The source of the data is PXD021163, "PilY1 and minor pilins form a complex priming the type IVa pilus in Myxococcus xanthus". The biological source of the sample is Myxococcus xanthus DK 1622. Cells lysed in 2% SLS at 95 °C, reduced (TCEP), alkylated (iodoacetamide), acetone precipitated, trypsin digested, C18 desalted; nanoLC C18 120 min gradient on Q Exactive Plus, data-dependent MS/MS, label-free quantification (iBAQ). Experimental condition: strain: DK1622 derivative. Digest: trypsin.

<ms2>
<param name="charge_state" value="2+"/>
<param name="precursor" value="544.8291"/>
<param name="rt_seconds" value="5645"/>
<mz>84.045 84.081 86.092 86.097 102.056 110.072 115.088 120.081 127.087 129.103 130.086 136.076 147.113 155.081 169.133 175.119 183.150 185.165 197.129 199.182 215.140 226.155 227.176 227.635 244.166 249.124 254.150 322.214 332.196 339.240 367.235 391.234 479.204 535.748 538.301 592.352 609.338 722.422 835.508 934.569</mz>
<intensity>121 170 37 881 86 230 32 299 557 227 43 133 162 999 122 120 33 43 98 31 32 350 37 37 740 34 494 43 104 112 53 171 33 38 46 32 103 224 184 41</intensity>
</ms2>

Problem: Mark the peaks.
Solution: 84.081: Imm-K-NH3; 86.097: Imm-L/I; 120.081: Imm-F; 127.087: a2; 129.103: y1-H2O; 130.086: y1-NH3; 147.113: y1; 155.081: b2; 169.133: PV-CO internal; 197.129: PV internal; 199.182: IL-CO internal; 226.155: a3; 227.176: IL internal; 244.166: y2; 254.150: b3; 332.196: LAF internal; 339.240: a4; 367.235: b4; 391.234: y3; 538.301: y4; 609.338: y5; 722.422: y6; 835.508: y7; 934.569: y8

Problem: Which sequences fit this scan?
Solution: GPVILAFFPK (0.99)

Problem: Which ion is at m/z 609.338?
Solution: m/z 609.338 is identified as y5, representing the last 5 residues (AFFPK), charge 1+.